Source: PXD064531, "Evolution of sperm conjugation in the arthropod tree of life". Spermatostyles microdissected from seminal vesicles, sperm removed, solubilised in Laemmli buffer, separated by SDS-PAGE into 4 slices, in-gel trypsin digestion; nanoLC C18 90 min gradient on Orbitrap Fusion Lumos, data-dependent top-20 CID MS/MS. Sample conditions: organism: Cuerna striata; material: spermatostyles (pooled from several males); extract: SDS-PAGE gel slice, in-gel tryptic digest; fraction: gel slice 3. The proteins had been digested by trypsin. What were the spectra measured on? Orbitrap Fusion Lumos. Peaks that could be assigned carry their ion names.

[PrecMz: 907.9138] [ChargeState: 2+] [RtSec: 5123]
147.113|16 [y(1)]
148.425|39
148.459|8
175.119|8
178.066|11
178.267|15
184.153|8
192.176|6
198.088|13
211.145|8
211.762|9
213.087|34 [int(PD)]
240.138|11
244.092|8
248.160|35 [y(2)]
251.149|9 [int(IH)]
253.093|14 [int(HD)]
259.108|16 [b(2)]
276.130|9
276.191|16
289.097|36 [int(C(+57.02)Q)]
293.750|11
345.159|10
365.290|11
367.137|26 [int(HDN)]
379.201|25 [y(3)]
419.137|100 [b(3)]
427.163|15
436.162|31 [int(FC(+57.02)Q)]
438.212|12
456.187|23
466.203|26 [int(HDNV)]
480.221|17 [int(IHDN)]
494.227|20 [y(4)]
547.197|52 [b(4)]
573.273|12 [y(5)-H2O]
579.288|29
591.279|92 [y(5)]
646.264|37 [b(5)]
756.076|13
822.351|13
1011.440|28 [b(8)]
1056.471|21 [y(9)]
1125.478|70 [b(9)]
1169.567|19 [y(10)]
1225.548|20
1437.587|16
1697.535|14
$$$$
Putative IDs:
#1 (-17.03)-QFC(+57.02)QVIHDNVPDMTK (confident)
Modifications: cyclisation to pyroglutamate on the N-terminus and carbamidomethylation on C3 | Molecular formula: C78H119N21O25S2 | Calculated mass: 1813.8127 Da | Intensity explained: 67% | Bond coverage: 12 of 14 | Source protein: EF-hand domain-containing protein (g.40044, A0A1B6FWI5) | Residues: 112-126 | Residues whose order the peaks leave open: Q1-F2, H7-D8